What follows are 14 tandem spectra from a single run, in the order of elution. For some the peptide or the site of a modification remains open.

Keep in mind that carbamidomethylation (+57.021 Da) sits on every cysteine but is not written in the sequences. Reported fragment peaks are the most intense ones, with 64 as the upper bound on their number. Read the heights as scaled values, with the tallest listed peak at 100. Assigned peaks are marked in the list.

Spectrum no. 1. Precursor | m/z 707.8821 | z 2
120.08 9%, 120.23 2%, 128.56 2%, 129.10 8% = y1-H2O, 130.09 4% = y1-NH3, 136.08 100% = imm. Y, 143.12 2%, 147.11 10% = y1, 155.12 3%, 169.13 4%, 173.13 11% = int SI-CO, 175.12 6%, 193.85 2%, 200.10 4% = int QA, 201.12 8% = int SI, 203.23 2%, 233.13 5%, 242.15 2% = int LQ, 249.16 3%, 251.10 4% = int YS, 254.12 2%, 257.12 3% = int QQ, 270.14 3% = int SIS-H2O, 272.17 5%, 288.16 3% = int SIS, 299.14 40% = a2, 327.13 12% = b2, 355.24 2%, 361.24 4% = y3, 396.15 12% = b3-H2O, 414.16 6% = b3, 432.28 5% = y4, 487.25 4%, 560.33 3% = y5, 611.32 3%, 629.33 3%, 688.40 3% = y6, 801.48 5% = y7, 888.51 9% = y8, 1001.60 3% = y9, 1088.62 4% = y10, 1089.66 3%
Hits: {"YYSISLQQATIK": "99%"}

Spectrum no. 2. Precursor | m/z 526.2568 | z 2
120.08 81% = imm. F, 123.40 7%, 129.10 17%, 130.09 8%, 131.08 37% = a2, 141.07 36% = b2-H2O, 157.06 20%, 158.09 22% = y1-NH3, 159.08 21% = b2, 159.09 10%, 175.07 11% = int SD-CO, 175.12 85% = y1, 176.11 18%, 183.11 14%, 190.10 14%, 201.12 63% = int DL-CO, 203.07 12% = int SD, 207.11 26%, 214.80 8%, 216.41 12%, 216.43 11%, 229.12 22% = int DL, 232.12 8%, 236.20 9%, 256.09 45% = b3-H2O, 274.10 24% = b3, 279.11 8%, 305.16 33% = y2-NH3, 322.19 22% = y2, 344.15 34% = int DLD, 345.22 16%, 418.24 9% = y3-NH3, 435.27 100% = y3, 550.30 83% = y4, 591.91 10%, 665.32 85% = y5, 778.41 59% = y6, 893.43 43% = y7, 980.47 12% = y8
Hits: {"ASDLDDLFR": "99%"}

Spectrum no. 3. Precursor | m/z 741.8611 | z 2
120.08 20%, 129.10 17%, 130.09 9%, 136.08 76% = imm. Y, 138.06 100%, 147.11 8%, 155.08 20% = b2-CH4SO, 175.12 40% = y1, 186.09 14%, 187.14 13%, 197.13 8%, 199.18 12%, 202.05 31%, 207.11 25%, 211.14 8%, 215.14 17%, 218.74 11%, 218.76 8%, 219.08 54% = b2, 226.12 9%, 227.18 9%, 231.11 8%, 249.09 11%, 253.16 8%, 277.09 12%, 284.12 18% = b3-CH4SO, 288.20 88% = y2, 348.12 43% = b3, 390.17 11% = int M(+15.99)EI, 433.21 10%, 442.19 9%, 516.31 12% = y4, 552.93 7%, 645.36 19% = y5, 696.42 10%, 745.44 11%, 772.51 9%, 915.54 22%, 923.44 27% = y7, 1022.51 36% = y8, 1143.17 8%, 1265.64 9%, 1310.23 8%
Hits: {"AM(+15.99)EIVYDEIDLR": "99%"}

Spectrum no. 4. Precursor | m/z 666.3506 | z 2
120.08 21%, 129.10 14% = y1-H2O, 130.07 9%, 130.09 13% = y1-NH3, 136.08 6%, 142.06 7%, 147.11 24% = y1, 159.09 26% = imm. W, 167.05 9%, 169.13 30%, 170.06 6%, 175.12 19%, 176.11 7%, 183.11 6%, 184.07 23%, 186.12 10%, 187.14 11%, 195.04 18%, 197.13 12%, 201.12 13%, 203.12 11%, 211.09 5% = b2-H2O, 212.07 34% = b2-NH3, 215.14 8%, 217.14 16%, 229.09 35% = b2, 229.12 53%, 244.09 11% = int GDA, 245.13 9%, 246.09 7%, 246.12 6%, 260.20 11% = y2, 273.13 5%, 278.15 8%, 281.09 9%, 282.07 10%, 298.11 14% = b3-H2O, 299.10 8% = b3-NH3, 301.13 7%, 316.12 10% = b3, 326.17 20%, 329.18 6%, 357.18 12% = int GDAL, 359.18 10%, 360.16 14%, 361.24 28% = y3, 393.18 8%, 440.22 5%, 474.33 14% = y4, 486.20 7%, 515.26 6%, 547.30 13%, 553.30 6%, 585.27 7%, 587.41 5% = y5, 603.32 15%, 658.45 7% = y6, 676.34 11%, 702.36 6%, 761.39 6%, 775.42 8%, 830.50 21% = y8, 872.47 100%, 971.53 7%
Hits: {"NNSWGDALITLK": "99%"}
Probably co-isolated: IMNVLGTPIDMK, 2+, precursor 666.36. Ions: b2 245.13, y2 278.15, b3 359.18, y3 393.18, y5 603.32, y7 761.39

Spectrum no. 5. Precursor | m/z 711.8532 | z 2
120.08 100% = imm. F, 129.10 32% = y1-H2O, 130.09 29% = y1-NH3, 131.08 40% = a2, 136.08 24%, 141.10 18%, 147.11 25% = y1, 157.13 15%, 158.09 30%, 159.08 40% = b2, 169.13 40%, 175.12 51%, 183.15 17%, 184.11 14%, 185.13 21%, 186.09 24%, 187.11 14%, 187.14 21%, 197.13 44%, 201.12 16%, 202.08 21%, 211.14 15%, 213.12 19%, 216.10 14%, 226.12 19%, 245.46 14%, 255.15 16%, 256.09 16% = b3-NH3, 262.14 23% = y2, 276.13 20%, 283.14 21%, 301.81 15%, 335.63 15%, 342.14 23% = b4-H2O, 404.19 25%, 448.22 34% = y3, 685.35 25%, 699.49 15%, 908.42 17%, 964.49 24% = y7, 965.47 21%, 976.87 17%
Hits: {"SANSVFQQLWDK": "90%"}

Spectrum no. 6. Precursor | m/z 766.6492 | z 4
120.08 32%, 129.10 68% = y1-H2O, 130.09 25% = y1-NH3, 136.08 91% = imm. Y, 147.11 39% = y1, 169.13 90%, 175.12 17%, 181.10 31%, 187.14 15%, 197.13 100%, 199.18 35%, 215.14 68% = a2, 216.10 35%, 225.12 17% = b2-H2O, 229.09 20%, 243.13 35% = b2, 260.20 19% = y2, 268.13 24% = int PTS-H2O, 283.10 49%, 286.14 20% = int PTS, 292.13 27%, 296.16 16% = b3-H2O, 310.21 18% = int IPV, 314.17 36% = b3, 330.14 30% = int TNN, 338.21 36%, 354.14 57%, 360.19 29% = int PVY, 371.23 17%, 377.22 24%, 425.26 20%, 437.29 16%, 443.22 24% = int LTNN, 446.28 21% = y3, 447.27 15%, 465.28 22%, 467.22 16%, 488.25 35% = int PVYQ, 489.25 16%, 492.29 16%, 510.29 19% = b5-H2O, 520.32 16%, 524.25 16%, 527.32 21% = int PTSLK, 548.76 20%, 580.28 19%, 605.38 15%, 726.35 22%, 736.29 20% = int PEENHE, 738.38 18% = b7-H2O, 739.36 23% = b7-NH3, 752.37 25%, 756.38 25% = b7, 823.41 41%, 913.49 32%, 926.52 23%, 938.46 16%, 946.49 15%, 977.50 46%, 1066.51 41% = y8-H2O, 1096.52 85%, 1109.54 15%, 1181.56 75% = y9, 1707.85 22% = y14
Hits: {"ELALTNNIPVYQPTSLKPEENHEWIK": "90%"}

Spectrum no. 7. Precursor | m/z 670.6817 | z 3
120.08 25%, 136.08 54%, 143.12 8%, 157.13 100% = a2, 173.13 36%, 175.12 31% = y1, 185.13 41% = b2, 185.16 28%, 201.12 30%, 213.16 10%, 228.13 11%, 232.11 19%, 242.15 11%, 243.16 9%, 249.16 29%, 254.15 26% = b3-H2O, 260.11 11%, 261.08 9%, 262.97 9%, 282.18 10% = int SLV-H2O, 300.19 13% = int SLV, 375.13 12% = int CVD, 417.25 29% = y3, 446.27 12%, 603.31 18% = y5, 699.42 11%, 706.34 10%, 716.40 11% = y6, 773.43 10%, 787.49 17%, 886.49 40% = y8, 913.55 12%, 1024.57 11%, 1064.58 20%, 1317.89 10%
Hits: {"AISLVCVDEHGLLADIER": "90%"}

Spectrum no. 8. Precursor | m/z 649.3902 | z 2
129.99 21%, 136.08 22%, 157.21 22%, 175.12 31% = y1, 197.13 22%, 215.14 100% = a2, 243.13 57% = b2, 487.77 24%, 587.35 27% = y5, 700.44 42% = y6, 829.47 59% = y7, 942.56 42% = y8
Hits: {"EILLEIVEIAR": "99%"}

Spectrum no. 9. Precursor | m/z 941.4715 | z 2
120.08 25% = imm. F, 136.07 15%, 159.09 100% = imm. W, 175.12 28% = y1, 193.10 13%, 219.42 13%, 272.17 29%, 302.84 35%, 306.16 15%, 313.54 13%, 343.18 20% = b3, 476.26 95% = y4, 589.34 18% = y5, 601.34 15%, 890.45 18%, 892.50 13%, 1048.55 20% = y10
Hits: {"GVWFSEQGTGMIIPGFR": "90%"}

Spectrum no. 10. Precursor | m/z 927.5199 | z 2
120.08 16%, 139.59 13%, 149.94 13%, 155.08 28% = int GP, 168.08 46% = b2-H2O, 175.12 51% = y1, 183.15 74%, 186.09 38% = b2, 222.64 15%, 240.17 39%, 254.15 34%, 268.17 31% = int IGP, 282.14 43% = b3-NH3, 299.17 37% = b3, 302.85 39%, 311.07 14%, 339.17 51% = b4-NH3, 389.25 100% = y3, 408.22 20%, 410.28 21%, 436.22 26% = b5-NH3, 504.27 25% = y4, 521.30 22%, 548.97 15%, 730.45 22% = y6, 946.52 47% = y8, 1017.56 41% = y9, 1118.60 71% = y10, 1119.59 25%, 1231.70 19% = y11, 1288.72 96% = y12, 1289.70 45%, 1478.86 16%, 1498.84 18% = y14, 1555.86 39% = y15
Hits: {"QGIGPIGLTASELIDTIR": "99%"}

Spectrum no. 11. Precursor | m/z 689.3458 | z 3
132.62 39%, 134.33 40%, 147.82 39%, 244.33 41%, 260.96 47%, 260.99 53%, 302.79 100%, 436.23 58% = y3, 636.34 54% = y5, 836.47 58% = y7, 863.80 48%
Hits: {"NMATGEIELAAESLSIFNR": "60%", "another sequence or form": "40%"}

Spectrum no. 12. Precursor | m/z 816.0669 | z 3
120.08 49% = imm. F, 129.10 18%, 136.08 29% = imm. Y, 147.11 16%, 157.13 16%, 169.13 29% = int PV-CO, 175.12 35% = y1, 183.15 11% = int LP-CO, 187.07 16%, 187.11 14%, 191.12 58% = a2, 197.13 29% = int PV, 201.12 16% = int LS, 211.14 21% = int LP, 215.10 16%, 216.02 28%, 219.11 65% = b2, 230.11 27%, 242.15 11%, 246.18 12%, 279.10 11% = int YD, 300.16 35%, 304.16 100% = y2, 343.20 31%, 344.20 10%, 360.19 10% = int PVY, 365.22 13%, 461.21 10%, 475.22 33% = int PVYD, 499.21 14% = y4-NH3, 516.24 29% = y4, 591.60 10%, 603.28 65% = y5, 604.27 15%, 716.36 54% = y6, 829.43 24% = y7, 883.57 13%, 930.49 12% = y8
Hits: {"AFLPVYDLSYDMTTLLSPDER": "90%"}

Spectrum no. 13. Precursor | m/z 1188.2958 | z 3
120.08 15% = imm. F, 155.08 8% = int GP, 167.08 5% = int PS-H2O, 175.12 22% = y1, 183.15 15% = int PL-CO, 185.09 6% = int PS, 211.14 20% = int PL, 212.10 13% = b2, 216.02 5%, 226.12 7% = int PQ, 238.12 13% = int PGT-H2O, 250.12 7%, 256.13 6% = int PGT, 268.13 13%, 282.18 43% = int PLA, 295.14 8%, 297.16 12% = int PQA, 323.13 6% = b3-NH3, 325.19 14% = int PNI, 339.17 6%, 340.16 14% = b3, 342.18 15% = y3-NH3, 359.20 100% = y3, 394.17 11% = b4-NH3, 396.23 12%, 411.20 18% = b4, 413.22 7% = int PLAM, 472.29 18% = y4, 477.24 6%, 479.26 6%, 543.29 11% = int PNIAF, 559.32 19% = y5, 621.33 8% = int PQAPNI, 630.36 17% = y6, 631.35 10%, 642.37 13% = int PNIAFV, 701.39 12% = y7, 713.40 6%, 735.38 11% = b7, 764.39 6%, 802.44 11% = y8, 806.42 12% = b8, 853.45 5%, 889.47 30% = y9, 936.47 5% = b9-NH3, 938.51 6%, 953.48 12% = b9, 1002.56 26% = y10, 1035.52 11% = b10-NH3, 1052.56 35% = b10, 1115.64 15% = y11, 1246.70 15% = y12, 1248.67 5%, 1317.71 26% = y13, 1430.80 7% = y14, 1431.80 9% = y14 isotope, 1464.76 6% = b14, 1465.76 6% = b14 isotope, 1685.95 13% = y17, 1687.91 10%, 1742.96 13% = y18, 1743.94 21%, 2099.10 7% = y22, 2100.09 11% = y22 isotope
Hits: {"NPQAPNIAFVPLAMPSTAGPGTIAMIISTAASIPSR": "99%"}

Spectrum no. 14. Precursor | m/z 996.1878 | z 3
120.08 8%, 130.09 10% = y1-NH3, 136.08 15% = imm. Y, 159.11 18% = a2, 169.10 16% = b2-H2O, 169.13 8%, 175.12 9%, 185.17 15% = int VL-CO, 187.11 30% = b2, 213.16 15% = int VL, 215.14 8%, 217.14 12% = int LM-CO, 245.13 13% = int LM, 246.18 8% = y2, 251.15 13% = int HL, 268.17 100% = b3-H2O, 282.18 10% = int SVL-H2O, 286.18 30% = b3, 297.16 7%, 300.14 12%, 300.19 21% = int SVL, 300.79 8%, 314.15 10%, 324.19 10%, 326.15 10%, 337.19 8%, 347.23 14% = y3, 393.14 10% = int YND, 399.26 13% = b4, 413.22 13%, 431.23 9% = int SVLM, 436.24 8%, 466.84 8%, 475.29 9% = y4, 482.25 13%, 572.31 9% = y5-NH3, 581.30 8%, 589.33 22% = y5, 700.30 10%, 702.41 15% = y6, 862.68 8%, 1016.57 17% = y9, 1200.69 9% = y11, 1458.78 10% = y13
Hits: {"VSVLMSVYNDAVHLEEAINSILNQTVK": "90%"}

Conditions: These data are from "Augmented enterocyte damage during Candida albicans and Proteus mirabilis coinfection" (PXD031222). Species in the dataset: Candida albicans and Proteus mirabilis HI4320. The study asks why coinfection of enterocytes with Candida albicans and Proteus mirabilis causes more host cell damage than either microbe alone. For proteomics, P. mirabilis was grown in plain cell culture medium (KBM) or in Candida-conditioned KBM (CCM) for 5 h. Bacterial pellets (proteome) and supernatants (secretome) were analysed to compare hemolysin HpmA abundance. Experimental condition: strain: HI4320; medium: KBM cell culture medium; treatment: none (unconditioned medium); time: 5 h. Proteolysis was carried out with trypsin. Instrument of acquisition: Q Exactive HF.